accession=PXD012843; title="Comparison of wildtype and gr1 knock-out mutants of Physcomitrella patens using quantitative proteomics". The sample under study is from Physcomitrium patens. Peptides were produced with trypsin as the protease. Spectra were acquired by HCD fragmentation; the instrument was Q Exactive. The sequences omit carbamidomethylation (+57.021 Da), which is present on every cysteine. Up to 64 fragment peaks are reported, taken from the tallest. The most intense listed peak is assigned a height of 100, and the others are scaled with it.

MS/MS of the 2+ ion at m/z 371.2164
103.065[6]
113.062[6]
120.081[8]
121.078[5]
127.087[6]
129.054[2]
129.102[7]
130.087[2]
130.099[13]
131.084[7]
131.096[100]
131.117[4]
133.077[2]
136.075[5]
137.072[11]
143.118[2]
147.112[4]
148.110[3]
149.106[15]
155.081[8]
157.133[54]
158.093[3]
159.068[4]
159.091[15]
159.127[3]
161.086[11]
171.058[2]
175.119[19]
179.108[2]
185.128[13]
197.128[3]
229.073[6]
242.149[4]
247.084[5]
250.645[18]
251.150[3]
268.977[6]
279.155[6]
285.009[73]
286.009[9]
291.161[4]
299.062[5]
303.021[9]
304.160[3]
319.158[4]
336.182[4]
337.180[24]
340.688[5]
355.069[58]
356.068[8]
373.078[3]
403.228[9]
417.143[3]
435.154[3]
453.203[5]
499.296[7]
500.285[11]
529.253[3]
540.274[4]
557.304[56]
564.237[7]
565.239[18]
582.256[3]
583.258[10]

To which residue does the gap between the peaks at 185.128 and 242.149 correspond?
Observed difference: 57.021. Matching residue: glycine (G). Residue mass: 57.021.

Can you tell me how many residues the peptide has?
Its length is 7 residues.

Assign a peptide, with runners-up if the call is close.
ALGPVER (prob. 95%)

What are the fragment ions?
175.119 is y1 | 304.160 is y2 | 403.228 is y3 | 500.285 is y4 | 250.645 is y4^2 | 557.304 is y5 | 279.155 is y5^2 | 185.128 is b2 | 242.149 is b3 | 158.093 is y1-17 | 540.274 is y5-17 | 157.133 is a2

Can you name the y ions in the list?
y1, y2, y3, y4 and y5.

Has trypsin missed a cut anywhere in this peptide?
Zero.